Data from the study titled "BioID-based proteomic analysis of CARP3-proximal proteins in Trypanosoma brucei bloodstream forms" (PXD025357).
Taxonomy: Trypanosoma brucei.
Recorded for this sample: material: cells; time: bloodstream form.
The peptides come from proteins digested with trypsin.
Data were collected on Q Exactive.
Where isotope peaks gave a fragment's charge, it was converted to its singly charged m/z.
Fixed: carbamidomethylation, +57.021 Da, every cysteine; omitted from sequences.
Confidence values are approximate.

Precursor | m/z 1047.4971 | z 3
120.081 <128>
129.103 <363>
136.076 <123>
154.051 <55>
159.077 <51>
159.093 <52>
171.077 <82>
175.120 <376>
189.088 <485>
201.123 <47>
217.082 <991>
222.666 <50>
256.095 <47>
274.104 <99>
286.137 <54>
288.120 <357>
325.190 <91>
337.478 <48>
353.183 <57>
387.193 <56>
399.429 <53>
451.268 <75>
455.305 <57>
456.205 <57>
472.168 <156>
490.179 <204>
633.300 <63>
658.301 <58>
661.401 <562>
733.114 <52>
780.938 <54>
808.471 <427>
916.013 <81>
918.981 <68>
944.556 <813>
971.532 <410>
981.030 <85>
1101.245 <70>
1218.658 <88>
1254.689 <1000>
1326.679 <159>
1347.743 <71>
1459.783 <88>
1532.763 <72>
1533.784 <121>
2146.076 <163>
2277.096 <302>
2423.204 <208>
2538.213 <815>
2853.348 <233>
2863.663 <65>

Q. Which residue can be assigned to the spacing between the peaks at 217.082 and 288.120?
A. With a residue mass of 71.037, alanine (A) matches the gap of 71.038.

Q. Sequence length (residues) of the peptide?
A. A total of 27 residues.

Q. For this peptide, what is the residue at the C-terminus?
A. R = arginine.

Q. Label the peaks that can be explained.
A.
ion	m/z
F immonium	120.081
Y immonium	136.076
internal-AS	159.077
y1	175.120
a2	189.088
b2	217.082
internal-ASD-H2O	256.095
internal-ASD	274.104
b3	288.120
y3	451.268
b5-H2O	472.168
b5	490.179
y5	661.401
y6	808.471
y7	971.532
y10	1254.689
y12	1532.763
y18	2146.076
y19	2277.096
y21	2538.213
b25	2853.348

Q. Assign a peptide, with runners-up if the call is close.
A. SEASDINFMADEGLKDYPSVYFPIYLR (99%)

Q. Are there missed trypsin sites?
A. 1 skipped, after K15.

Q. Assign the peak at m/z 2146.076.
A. m/z 2146.076 represents y18, namely the last 18 residues (ADEGLKDYPSVYFPIYLR), charge 1+.

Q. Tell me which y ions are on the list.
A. y1, y3, y5, y6, y7, y10, y12, y18, y19 and y21.

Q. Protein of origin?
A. Post-transcriptional regulator MKT1L (MKT1L, Q38C92), residues 935 to 961.